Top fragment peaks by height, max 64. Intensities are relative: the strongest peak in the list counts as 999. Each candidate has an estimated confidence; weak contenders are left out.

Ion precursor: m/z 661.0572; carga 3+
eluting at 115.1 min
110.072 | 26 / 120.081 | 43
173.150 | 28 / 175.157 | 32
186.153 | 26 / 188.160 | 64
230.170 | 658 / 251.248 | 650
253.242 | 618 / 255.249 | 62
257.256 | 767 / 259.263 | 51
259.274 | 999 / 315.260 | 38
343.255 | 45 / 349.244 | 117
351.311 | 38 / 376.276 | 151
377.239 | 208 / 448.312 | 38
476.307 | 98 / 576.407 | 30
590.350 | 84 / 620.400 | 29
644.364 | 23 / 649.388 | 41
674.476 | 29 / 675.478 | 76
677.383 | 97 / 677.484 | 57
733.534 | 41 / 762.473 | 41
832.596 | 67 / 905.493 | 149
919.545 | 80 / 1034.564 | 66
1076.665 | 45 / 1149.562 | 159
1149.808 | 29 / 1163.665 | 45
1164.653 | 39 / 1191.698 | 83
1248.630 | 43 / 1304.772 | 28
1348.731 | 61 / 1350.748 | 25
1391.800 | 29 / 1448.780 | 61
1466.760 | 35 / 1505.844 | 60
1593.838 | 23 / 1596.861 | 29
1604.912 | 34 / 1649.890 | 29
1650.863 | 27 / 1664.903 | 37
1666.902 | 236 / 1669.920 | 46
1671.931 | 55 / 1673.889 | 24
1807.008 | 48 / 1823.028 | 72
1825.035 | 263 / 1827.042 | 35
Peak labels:
- 376.276: y1
- 733.534: y2
- 832.596: y3
- 1076.665: y5
- 1191.698: y6
- 1304.772: y7
- 1505.844: y9
- 1604.912: y10
- 377.239: b1
- 476.307: b2
- 590.350: b3
- 677.383: b4
- 905.493: b6
- 1149.562: b8
- 1248.630: b9
- 349.244: a1
- 448.312: a2
- 649.388: a4
- 120.081: imm. F
- 230.170: whole tag
Candidate: [+229.1629]-FVNSIDEDVK[+229.1629]K[+229.1629] [0.99]
Formula: C81[13C]12H152N17[15N]3O26; Calculated monoisotopic mass: 1980.1500 Da; Precursor mass error: -0.1 ppm; Bond coverage: 9 of 10; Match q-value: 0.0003; Protein's organism: Mytilus galloprovincialis

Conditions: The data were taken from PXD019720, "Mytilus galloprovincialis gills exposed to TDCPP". Material from Mytilus galloprovincialis was analysed. Experimental condition: run type: fraction series; material: gills; mixed conditions: control, solvent control (acetone) and TDCPP 10 µg/L at 7 and 28 days; extract: high pH reversed-phase peptide fraction; fraction: fraction 5. Peptides were generated by digestion with trypsin. The mass spectrometer used for acquisition was LTQ Orbitrap Elite.